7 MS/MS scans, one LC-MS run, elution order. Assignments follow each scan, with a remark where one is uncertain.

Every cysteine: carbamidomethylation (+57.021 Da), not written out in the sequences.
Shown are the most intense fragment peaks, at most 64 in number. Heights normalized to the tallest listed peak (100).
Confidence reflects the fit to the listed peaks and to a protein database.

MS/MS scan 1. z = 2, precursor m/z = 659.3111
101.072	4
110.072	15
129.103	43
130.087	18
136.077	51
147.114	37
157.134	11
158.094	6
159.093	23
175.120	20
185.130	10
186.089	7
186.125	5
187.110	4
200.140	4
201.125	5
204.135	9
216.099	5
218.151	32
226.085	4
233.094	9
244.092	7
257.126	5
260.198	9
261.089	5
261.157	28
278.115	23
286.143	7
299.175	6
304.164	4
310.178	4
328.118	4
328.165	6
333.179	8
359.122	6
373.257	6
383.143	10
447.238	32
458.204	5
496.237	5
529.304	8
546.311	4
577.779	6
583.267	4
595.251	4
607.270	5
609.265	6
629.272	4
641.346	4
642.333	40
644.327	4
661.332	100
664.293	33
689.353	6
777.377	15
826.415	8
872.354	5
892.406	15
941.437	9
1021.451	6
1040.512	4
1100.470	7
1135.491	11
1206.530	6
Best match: YNVDHNEIDAK
Confidence: near certain
Other contenders: none close
Fragment annotation:
- H immonium, 110.07
- y1-H2O, 129.10
- y1-NH3, 130.09
- Y immonium, 136.08
- y1, 147.11
- y2-H2O, 200.14
- y2-NH3, 201.13
- y2, 218.15
- b2-NH3, 261.09
- b2, 278.12
- y3, 333.18
- y10++, 577.78
- b5, 629.27
- y6, 689.35
- y7, 826.42
- b7, 872.35
- y8, 941.44
- y9, 1040.51
- b9, 1100.47

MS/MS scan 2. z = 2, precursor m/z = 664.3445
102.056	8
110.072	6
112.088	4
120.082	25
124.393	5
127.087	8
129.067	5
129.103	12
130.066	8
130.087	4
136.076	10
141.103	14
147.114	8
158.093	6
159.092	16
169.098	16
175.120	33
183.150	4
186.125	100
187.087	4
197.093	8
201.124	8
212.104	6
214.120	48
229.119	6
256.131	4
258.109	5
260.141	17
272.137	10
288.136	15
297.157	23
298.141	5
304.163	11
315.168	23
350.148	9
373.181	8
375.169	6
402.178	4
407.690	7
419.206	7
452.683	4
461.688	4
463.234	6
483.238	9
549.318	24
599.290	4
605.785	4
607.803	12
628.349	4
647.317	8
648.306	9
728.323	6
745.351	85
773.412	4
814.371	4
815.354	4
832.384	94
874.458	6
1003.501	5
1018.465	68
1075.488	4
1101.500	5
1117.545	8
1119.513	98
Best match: LPNETFNHSLR
Confidence: very likely
Other contenders: none close
Fragment annotation:
- E immonium, 102.06
- H immonium, 110.07
- R-NH3 immonium, 112.09
- F immonium, 120.08
- y1-NH3, 158.09
- y1, 175.12
- a2, 183.15
- y10-NH3++, 599.29
- y10++, 607.80
- y6, 773.41
- y7, 874.46
- y8, 1003.50
- y9, 1117.55

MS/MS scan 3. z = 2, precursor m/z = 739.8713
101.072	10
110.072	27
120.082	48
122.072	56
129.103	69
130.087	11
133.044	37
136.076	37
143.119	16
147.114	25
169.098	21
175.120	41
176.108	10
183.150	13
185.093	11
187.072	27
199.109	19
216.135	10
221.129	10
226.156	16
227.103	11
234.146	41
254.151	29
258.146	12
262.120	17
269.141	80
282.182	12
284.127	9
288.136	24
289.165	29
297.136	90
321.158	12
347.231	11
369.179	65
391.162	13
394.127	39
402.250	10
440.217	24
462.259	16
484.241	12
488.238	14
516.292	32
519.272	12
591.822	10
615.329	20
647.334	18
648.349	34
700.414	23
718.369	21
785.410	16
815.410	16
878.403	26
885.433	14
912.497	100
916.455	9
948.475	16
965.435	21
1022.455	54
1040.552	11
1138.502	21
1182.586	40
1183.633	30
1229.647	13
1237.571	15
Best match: KLVFQDNDGTWR
Confidence: likely
Other contenders: none close
Fragment annotation:
- Q immonium, 101.07
- F immonium, 120.08
- y1, 175.12
- y4, 519.27
- y9, 1138.50
- y10, 1237.57

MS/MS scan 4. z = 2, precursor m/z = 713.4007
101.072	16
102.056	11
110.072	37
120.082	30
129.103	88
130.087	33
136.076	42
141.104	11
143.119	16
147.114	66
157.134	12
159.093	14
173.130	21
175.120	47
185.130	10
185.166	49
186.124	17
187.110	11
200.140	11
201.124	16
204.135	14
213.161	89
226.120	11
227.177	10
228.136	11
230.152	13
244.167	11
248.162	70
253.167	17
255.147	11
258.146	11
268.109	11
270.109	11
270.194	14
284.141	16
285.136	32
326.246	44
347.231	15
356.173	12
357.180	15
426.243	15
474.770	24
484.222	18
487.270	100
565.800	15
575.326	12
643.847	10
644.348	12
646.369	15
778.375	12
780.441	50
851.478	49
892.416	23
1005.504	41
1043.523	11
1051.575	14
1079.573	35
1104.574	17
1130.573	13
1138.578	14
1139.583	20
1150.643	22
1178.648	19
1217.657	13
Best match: IRIPGAGDAPMVTK
Confidence: near certain
Other contenders: none close
Fragment annotation:
- y1-H2O, 129.10
- y1-NH3, 130.09
- y1, 147.11
- int PGA, 226.12
- y2-H2O, 230.15
- y2, 248.16
- b2-NH3, 253.17
- b2, 270.19
- y3, 347.23
- b9++, 426.24
- b10++, 474.77
- y5, 575.33
- y6, 646.37
- b8, 780.44
- b9, 851.48
- y11, 1043.52
- a11, 1051.58
- b11, 1079.57
- y12-NH3, 1139.58
- a12, 1150.64
- b12, 1178.65

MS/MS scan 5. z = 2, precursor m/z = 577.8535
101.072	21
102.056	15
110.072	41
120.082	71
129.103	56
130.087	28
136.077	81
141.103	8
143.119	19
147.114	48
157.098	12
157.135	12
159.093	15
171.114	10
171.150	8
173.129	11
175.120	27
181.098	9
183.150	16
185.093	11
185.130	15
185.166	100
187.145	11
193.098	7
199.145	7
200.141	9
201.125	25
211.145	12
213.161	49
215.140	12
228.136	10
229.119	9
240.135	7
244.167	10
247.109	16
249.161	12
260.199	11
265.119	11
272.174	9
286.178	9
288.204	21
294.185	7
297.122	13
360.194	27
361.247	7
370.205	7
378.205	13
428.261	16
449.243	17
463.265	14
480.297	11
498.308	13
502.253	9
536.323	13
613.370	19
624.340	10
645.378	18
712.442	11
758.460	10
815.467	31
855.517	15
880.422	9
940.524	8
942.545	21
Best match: VLSPIFHTLK
Confidence: near certain
Other contenders: none close
Fragment annotation:
- H immonium, 110.07
- F immonium, 120.08
- y1-H2O, 129.10
- y1-NH3, 130.09
- y1, 147.11
- a2, 185.17
- b2, 213.16
- y2, 260.20
- y3, 361.25
- y7++, 428.26
- y8-NH3++, 463.27
- y4-H2O, 480.30
- y4, 498.31
- y5, 645.38
- y6, 758.46
- y7, 855.52
- y8, 942.55

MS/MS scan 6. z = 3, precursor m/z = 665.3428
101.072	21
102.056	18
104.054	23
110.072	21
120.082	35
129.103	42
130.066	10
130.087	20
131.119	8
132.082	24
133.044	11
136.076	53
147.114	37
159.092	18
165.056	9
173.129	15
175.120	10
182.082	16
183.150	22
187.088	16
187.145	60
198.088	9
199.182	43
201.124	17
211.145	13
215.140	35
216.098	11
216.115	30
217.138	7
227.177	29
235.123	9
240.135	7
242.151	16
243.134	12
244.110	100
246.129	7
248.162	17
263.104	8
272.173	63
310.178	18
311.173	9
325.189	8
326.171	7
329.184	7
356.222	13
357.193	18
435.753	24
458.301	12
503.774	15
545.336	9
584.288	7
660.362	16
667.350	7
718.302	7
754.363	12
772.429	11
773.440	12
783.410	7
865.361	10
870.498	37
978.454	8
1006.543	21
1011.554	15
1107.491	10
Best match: GWIIQSSTDPHSYVLYK
Confidence: very likely
Other contenders: none close
Fragment annotation:
- Q immonium, 101.07
- H immonium, 110.07
- y1-H2O, 129.10
- y1-NH3, 130.09
- Y immonium, 136.08
- y1, 147.11
- W immonium, 159.09
- a2, 216.12
- b2, 244.11
- y2, 310.18
- int IQS-H2O, 311.17
- int IQS, 329.18
- b3, 357.19
- y8++, 503.77
- int PHSYV, 584.29
- y13-NH3++, 754.36
- y6, 772.43
- y8, 1006.54

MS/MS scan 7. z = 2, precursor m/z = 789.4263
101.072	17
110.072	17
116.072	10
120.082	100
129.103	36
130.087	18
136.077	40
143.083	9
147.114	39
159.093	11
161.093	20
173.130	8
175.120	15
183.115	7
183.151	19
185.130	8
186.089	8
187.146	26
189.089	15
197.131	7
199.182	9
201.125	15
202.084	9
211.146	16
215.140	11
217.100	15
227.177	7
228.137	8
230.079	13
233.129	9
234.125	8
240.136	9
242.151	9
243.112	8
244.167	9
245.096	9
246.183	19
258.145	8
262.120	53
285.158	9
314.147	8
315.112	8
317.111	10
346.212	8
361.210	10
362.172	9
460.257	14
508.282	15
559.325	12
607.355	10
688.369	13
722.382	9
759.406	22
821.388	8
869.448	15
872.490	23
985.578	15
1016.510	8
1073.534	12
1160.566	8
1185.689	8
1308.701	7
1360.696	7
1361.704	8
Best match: FNMSLLLAEVNAQK
Confidence: near certain
Other contenders: none close
Fragment annotation:
- Q immonium, 101.07
- F immonium, 120.08
- y1-H2O, 129.10
- y1-NH3, 130.09
- y1, 147.11
- a2, 234.13
- b2-NH3, 245.10
- y2-NH3, 258.15
- b2, 262.12
- int VNA, 285.16
- int NAQ, 314.15
- y3, 346.21
- y4, 460.26
- y5, 559.33
- y6, 688.37
- y7, 759.41
- y8, 872.49
- y9, 985.58
- y11, 1185.69
Likely co-fragmented peptide: TSNDSGFFDVFDVK, 2+, precursor 789.37. Ions: b2 189.09, y2 246.18, y3 361.21, y4 508.28, y6 722.38, y7 869.45, y9 1073.53, y10 1160.57

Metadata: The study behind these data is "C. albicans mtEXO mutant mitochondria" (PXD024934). The sample originates from Candida albicans. Recorded for this sample: material: isolated mitochondria; extract: FASP trypsin digest. Peptides were generated by digestion with trypsin. Mass spectrometer LTQ Orbitrap Elite, fragmentation HCD.